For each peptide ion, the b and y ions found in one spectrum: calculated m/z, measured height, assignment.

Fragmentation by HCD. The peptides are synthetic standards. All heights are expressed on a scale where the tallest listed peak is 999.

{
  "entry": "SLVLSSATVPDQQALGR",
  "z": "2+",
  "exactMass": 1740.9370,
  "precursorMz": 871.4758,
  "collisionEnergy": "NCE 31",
  "mz": [175.119,201.123,232.140,300.192,345.224,413.276,416.262,500.308,544.320,658.377,672.379,787.406,884.458,983.527,1084.575,1155.612,1242.644,1329.676,1442.760],
  "I": [20,240,30,280,30,60,30,30,10,20,180,20,999,160,310,150,190,240,90],
  "label": ["y1","b2","y2","b3","y3","b4","y4","b5","y5","b7","y6","y7","y8","y9","y10","y11","y12","y13","y14"]
}

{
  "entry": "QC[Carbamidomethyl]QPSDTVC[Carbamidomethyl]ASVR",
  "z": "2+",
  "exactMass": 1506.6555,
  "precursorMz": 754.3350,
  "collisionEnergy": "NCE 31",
  "mz": [175.119,274.187,289.096,361.219,417.155,432.257,546.261,592.287,691.356,792.403,907.430,994.462,1091.515,1219.574],
  "I": [40,20,210,50,90,50,130,170,90,190,90,110,999,120],
  "label": ["y1","y2","b2","y3","b3","y4","y10^2","y5","y6","y7","y8","y9","y10","y11"]
}

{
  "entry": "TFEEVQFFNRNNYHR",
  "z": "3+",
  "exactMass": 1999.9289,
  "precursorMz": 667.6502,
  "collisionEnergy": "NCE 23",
  "mz": [175.119,249.123,378.166,487.239,507.209,560.773,606.277,634.308,698.337,747.871,812.392,876.914,950.448],
  "I": [10,310,70,30,50,50,20,170,240,180,280,999,40],
  "label": ["y1","b2","b3","y7^2","b4","y8^2","b5","y9^2","y10^2","y11^2","y12^2","y13^2","y14^2"]
}

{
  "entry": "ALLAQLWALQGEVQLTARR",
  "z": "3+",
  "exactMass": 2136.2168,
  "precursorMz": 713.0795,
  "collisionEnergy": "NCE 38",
  "mz": [175.119,185.128,298.213,369.250,497.308,503.305,515.294,579.323,616.389,635.865,671.383,744.448,764.423,820.965,843.516,884.995,920.513,977.055,1029.580,1157.639,1270.723],
  "I": [287,699,337,100,12,25,75,100,25,212,462,50,999,612,75,387,774,325,100,50,37],
  "label": ["y1","b2","b3","b4","b5","y4","y9^2","y10^2","y5","y11^2","y12^2","y6","y13^2","y14^2","y7","y15^2","y16^2","y17^2","y9","y10","y11"]
}